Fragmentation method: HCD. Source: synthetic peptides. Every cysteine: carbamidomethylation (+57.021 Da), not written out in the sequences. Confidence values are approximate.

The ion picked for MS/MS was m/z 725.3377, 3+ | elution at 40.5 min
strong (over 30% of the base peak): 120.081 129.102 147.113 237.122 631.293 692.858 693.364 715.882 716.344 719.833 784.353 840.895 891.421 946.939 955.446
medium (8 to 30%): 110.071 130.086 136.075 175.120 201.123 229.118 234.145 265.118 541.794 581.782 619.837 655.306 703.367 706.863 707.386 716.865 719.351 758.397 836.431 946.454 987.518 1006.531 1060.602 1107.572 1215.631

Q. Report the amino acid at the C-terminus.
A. Arginine, R.

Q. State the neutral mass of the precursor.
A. The neutral mass is 2172.991 Da, from (m/z − 1.00728) × 3.

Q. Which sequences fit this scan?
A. TYQTLEEFVVSPCERCR
Posterior probability: 0.99

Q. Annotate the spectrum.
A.
imm F	120.081
imm Y	136.075
y1	175.120
a2	237.122
b2	265.118
y9++	581.782
y10++	655.306
y11++	719.833
y12++	784.353
y13++	840.895
y14++	891.421
y15-H2O++	946.454
y15-NH3++	946.939
y15++	955.446